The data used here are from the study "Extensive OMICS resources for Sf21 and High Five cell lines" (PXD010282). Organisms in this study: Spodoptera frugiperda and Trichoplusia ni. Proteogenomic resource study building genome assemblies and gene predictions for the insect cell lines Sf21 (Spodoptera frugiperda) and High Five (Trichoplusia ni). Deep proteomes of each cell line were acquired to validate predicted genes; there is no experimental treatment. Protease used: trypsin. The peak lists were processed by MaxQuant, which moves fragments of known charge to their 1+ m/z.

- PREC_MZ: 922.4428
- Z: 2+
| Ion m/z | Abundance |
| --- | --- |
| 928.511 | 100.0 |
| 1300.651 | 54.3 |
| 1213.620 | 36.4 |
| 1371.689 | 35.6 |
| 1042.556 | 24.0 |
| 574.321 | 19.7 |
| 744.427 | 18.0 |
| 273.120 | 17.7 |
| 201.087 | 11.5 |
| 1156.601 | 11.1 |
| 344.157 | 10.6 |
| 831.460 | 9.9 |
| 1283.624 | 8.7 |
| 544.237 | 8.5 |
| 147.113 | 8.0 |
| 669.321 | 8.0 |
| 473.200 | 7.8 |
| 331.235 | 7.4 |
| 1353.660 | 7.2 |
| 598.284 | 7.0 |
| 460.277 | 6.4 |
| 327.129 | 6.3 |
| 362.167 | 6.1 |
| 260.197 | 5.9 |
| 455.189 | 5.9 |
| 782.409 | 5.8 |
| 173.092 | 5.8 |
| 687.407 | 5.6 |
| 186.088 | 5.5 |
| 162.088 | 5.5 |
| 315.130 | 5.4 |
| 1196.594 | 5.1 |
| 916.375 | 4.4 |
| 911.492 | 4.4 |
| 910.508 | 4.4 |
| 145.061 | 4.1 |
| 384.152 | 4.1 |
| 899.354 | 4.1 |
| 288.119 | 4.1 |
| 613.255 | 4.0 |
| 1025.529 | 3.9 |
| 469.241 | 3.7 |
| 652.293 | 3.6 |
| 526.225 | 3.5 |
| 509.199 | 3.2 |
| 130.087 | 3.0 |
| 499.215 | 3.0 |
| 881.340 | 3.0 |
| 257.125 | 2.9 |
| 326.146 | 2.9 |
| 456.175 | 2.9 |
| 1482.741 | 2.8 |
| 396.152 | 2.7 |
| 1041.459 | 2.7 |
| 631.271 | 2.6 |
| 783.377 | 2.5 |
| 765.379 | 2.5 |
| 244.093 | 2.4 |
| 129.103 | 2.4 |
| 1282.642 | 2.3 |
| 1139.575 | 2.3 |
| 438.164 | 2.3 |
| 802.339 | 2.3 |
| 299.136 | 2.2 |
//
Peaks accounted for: [(928.511, "y9"), (1300.651, "y13"), (1213.620, "y12"), (1371.689, "y14"), (1042.556, "y10"), (574.321, "y5"), (744.427, "y7"), (273.120, "int. SGQ"), (201.087, "b2"), (1156.601, "y11"), (344.157, "int. SGQA"), (831.460, "y8"), (1283.624, "y13-17"), (544.237, "b6"), (147.113, "y1"), (473.200, "b5"), (331.235, "y3"), (598.284, "int. PSGLNE"), (460.277, "y4"), (327.129, "b4-18"), (260.197, "y2"), (455.189, "b5-18"), (173.092, "a2"), (687.407, "y6"), (186.088, "int. GQ"), (315.130, "int. NEA"), (1196.594, "y12-17"), (916.375, "b10"), (911.492, "y9-17"), (910.508, "y9-18"), (145.061, "int. SG"), (899.354, "b10-17"), (288.119, "b3"), (613.255, "b7-18"), (1025.529, "y10-17"), (469.241, "int. PSGLN"), (526.225, "b6-18"), (130.087, "y1-17"), (257.125, "int. GQA"), (326.146, "int. NNP"), (456.175, "b5-17"), (631.271, "b7"), (244.093, "int. NE"), (129.103, "y1-18"), (1282.642, "y13-18"), (1139.575, "y11-17"), (802.339, "b9"), (299.136, "int. NPS")]
Best hit: AESGQASGNNPSGLNEAIK
Match confidence: very strong, 99%
Lower-ranked matches: -
Modified residues: none | Error: +0.1 ppm | Intensity explained: 89% | Protein: Alanine--tRNA ligase (LOC113501557, A0A7E5WDQ2) | Location: 937-955 | Taxon: Trichoplusia ni